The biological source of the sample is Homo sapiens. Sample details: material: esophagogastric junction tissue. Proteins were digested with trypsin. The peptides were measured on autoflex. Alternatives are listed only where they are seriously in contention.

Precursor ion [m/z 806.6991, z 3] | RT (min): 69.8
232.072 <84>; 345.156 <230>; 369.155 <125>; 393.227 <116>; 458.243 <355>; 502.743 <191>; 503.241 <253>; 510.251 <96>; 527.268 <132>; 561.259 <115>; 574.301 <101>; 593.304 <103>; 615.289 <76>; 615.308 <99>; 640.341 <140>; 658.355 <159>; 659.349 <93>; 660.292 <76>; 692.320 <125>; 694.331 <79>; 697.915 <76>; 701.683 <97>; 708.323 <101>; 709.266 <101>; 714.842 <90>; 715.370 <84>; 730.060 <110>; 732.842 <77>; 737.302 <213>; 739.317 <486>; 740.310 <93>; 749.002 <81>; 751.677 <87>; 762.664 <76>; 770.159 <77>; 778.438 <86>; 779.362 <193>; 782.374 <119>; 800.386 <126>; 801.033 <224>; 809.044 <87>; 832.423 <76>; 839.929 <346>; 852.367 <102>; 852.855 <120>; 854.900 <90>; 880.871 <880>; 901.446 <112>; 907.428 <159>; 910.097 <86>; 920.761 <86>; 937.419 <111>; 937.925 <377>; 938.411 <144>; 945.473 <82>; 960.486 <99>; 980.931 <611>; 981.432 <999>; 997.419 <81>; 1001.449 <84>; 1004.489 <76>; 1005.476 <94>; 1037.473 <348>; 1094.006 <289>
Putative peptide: AC(cam)LISLGYDIGNDPQGEAEFAR with a sodium ion in place of a proton (+21.982 Da); the site is not settled
Est. probability: 0.90
Peak annotations:
232.072	b2
345.156	b3
393.227	y3
458.243	b4
502.743	y9++
527.268	b5-H2O
593.304	y5
640.341	b6-H2O
658.355	b6
715.370	b7
779.362	y7
801.033	p-NH3+++
852.367	y15++
880.871	y16++
907.428	y8
937.419	y17++
980.931	y18++
981.432	y18++ iso1
1004.489	y9
1037.473	y19++
1094.006	y20++